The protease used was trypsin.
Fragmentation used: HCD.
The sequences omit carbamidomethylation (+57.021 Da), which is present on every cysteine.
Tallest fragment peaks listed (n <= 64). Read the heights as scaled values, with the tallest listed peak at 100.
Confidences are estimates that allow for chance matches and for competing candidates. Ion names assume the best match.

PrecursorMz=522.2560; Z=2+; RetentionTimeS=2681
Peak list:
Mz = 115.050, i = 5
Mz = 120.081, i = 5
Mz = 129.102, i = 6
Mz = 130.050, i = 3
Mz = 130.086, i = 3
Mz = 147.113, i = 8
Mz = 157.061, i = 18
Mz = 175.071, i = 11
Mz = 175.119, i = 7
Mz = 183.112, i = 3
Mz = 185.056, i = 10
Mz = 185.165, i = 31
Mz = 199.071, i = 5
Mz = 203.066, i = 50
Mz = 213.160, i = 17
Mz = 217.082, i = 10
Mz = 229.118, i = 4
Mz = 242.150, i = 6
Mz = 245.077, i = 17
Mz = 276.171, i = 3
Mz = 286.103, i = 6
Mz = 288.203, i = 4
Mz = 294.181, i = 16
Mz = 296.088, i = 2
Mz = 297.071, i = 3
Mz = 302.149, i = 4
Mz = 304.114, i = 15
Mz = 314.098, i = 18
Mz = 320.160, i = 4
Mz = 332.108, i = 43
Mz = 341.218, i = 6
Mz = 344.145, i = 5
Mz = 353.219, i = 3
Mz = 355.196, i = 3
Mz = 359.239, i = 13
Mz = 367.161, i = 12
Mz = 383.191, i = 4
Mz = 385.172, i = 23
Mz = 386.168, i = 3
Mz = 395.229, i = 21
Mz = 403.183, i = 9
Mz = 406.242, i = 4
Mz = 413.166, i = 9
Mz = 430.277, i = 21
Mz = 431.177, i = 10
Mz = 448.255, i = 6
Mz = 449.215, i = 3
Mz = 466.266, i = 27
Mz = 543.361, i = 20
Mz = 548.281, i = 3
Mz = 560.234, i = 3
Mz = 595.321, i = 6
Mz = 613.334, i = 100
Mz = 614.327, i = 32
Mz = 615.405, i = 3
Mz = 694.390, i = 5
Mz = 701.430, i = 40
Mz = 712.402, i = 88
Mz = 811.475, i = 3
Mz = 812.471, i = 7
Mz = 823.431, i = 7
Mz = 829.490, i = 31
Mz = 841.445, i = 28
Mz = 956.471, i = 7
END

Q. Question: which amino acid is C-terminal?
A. K, that is, lysine.

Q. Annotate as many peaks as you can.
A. 147.113 y1 +K, 294.181 y2 +F, 395.229 y3 +T, 466.266 y4 +A, 613.334 y5 +F, 712.402 y6 +V, 841.445 y7 +E, 956.471 y8 +N[Deamidated], 203.066 b2 +SN[Deamidated], 332.108 b3 +E, 431.177 b4 +V, 129.102 y1-H2O, 130.086 y1-NH3, 276.171 y2-H2O, 448.255 y4-H2O, 595.321 y5-H2O, 694.390 y6-H2O, 823.431 y7-H2O, 185.056 b2-H2O, 314.098 b3-H2O, 413.166 b4-H2O, 560.234 b5-H2O, 175.071 a2, 304.114 a3, 403.183 a4, 217.082 internal-N[Deamidated]E-CO, 229.118 internal-EV, 245.077 internal-N[Deamidated]E, 302.149 internal-FAT-H2O, 320.160 internal-FAT, 344.145 internal-N[Deamidated]EV, 120.081 immonium F

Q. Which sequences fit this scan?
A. SN[Deamidated]EVFATFK
Certainty: near certain, 99%
Also possible: none
Probable co-eluting peptide: VLQSALAAIR (2+), giving 175.119 y1, 213.160 b2, 288.203 y2, 341.218 b3, 359.239 y3, 430.277 y4, 543.361 y5, 701.430 y7, 829.490 y8